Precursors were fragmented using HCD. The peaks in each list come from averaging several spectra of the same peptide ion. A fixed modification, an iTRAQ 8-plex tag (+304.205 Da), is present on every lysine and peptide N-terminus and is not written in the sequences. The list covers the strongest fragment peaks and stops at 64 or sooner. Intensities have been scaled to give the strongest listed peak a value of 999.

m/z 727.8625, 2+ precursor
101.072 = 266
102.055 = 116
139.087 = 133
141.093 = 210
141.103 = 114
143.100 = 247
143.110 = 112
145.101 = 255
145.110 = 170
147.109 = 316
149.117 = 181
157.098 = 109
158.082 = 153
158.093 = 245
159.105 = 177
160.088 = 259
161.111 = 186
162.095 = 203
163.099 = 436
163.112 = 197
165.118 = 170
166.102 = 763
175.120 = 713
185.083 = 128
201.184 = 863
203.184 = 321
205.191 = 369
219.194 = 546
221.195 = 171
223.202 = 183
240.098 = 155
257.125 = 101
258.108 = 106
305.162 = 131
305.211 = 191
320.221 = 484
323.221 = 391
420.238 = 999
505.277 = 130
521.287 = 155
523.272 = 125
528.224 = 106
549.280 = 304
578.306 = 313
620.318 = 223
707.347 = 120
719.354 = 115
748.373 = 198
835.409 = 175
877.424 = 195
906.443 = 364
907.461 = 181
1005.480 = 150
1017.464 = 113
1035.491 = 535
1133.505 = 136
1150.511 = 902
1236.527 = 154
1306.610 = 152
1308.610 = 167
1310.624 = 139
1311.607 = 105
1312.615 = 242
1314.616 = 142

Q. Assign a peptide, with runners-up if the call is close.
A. DEAQEQQFR, 99%

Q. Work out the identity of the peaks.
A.
  101.072 Imm-Q
  102.055 Imm-E
  158.093 y1-NH3
  175.120 y1
  305.162 y2-NH3
  305.211 tag ion
  420.238 b1
  521.287 a2
  549.280 b2
  578.306 y4
  620.318 b3
  707.347 y5
  719.354 prec-NH3^2+
  748.373 b4
  835.409 y6
  877.424 b5
  906.443 y7
  907.461 y7 isotope
  1005.480 b6
  1017.464 y8-H2O
  1035.491 y8